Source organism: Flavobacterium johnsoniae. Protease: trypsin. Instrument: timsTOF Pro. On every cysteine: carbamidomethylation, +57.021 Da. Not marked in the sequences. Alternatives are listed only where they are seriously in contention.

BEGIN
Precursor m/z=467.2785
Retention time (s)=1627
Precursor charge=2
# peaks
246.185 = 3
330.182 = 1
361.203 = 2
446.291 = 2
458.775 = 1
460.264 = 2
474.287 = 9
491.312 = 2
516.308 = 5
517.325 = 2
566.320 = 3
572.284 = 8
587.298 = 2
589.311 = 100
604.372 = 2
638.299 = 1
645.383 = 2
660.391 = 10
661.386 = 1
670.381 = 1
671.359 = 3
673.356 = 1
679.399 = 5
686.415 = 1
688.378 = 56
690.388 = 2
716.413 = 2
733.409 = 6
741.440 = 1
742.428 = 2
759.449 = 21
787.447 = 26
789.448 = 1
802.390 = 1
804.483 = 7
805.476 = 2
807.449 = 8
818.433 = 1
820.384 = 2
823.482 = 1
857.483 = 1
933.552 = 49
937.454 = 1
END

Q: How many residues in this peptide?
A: The peptide is 8 residues long.

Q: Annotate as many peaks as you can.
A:
y2: 246.185
b3: 361.203
b4: 474.287
b5: 589.311
b6: 688.378
b7: 787.447
y7-H2O: 759.449
b5-NH3: 572.284
b6-H2O: 670.381
b6-NH3: 671.359
a4: 446.291
a6: 660.391
parent-NH3²⁺: 458.775
parent: 933.552

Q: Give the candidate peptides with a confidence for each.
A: RGFIDVVK
Match probability: 0.99

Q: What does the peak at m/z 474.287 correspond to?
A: Identity of m/z 474.287: b4 - the first 4 residues (RGFI), charge 1+.

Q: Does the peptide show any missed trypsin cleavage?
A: Yes, 1; the enzyme did not cut after R1.